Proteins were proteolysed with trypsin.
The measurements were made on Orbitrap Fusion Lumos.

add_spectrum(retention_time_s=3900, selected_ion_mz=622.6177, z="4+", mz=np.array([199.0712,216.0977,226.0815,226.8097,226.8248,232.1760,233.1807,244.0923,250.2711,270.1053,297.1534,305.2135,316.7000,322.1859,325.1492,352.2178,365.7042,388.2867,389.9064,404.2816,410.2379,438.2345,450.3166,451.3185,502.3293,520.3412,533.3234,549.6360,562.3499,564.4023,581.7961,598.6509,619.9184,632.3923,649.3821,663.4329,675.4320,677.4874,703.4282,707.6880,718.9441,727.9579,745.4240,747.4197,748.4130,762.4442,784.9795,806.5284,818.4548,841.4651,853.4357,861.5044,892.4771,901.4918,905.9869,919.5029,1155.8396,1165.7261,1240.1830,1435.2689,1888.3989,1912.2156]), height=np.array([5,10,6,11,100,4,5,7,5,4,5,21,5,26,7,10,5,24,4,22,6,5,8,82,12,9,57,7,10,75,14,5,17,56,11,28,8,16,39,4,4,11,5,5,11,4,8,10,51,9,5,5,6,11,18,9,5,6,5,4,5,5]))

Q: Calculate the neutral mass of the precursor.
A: Mass (neutral) 2486.442 Da, computed as (m/z − 1.00728) × 4.

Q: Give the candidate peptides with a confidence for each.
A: [TMTpro]-VEVADTNESK[TMTpro]ELLK[TMTpro]
Assignment confidence: very high, 99%

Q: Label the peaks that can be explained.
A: 451.3185 y1, 564.4023 y2, 533.3234 b2, 632.3923 b3, 818.4548 b5, 703.4282 b4, 663.4329 y6++, 404.2816 b1, 305.2135 intact tag, 905.9869 b11++, 619.9184 y5++, 677.4874 y3, 502.3293 internal SK[TMTpro]-H2O, 727.9579 y7++, 649.3821 internal ESK[TMTpro], 901.4918 b6-H2O, 216.0977 internal TN, 562.3499 internal K[TMTpro]E, 806.5284 y4, 841.4651 b10++, 520.3412 internal SK[TMTpro], 919.5029 b6, 784.9795 y8++, 675.4320 a4, 244.0923 internal NE, 226.0815 internal NE-H2O, 718.9441 y7-H2O++

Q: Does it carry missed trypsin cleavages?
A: Yes: after K10 (1 in all).

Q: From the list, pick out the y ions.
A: y1, y2, y3, y4, y5, y6, y7 and y8.

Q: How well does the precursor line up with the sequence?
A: Calc. m/z 622.6176, error +0.1 ppm.